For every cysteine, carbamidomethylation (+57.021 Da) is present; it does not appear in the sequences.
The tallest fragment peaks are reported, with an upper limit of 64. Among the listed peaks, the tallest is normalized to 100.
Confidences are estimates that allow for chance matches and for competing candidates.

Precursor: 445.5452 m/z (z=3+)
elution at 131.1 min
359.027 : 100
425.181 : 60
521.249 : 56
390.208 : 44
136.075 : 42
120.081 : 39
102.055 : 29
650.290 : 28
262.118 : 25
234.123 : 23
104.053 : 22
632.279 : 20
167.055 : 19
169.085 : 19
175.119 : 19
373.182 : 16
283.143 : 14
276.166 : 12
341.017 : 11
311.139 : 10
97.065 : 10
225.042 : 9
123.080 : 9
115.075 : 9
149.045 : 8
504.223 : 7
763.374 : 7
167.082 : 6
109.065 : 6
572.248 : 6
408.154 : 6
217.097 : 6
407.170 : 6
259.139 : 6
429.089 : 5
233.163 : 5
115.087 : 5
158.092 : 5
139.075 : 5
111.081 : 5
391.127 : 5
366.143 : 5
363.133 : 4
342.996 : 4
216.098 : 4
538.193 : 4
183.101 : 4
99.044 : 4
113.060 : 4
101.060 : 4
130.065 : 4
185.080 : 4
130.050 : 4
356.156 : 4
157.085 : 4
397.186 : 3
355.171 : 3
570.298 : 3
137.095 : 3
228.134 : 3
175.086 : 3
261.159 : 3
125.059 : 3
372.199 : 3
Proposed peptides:
1. NFYFLEMNTR	99%
Chemical formula: C61H87N15O17S | Calculated monoisotopic mass: 1333.6125 Da | Precursor error: +0.9 ppm | Explained intensity: 63% | Bonds covered: 8 of 9 | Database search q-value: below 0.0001 | Protein match: Propionyl-CoA carboxylase alpha chain, mitochondrial (Pcca, Q91ZA3) | Species: Mus musculus | Order taken from the database: N1-F2
Fragment ions:
359.027 : 100 "unassigned"
425.181 : 60 "b3"
521.249 : 56 "y4"
390.208 : 44 "y3"
136.075 : 42 "imm(Y)"
120.081 : 39 "imm(F)"
102.055 : 29 "imm(E)"
650.290 : 28 "y5"
262.118 : 25 "b2"
234.123 : 23 "a2"
104.053 : 22 "imm(M)"
632.279 : 20 "y5-H2O"
167.055 : 19 "unassigned"
169.085 : 19 "unassigned"
175.119 : 19 "y1"
373.182 : 16 "y3-NH3"
283.143 : 14 "FY-CO internal"
276.166 : 12 "y2"
341.017 : 11 "unassigned"
311.139 : 10 "FY internal"
97.065 : 10 "unassigned"
225.042 : 9 "unassigned"
123.080 : 9 "unassigned"
115.075 : 9 "unassigned"
149.045 : 8 "unassigned"
504.223 : 7 "y4-NH3"
763.374 : 7 "y6"
167.082 : 6 "unassigned"
109.065 : 6 "unassigned"
572.248 : 6 "b4"
408.154 : 6 "b3-NH3"
217.097 : 6 "unassigned"
407.170 : 6 "b3-H2O"
259.139 : 6 "y2-NH3"
429.089 : 5 "unassigned"
233.163 : 5 "FL-CO internal"
115.087 : 5 "unassigned"
158.092 : 5 "y1-NH3"
139.075 : 5 "unassigned"
111.081 : 5 "unassigned"
391.127 : 5 "unassigned"
366.143 : 5 "unassigned"
363.133 : 4 "unassigned"
342.996 : 4 "unassigned"
216.098 : 4 "NT internal"
538.193 : 4 "unassigned"
183.101 : 4 "unassigned"
99.044 : 4 "unassigned"
113.060 : 4 "unassigned"
101.060 : 4 "unassigned"
130.065 : 4 "unassigned"
185.080 : 4 "unassigned"
130.050 : 4 "unassigned"
356.156 : 4 "unassigned"
157.085 : 4 "unassigned"
397.186 : 3 "a3"
355.171 : 3 "unassigned"
570.298 : 3 "unassigned"
137.095 : 3 "unassigned"
228.134 : 3 "unassigned"
175.086 : 3 "unassigned"
261.159 : 3 "FL internal"
125.059 : 3 "unassigned"
372.199 : 3 "y3-H2O"

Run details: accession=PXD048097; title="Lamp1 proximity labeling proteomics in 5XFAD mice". Sample: Mus musculus. The sample: treatment: proximity labeling with Lamp1 bait. The digest was prepared with trypsin. Instrument used: Q Exactive. Fragmentation used: HCD.